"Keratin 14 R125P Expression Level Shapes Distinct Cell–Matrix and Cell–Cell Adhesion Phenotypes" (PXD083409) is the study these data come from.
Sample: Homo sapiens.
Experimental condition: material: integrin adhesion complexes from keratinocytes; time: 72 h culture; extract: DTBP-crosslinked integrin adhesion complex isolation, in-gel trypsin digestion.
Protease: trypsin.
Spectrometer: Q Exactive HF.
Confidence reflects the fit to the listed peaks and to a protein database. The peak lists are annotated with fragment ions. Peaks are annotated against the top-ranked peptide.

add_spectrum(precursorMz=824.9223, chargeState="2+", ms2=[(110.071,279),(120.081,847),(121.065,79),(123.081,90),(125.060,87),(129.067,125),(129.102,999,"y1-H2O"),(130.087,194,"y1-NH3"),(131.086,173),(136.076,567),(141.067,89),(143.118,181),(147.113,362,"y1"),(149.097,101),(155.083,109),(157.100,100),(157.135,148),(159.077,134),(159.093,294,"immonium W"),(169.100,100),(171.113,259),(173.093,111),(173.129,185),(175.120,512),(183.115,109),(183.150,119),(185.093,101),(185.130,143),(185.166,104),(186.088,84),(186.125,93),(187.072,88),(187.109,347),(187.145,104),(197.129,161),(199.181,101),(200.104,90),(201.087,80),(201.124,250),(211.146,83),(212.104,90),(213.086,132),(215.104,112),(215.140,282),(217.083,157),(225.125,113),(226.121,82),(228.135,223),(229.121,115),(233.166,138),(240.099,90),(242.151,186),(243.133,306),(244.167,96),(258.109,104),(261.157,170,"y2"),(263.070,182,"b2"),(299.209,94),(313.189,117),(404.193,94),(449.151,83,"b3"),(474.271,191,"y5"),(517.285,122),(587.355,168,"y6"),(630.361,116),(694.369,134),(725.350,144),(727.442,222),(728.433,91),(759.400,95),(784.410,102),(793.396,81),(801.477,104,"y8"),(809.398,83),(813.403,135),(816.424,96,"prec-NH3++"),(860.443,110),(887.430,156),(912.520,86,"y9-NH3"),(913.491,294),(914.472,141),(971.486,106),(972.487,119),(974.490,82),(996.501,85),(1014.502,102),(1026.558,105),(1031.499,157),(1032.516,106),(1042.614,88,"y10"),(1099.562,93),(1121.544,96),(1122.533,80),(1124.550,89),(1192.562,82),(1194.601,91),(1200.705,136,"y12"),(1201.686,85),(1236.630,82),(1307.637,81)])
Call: M(ox)DWGTLQTILGGVNK - 0.90
Elemental formula: C72H117N19O23S | Calculated mass: 1647.8290 Da | Error: +0.6 ppm | Intensity explained: 20% | Bond coverage: 8 of 14 | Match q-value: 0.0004 | Protein match: Gap junction beta-2 protein (GJB2, P29033) | Position in protein: 1-15 | Protein's organism: Homo sapiens | Measured neutral mass: 1647.830 Da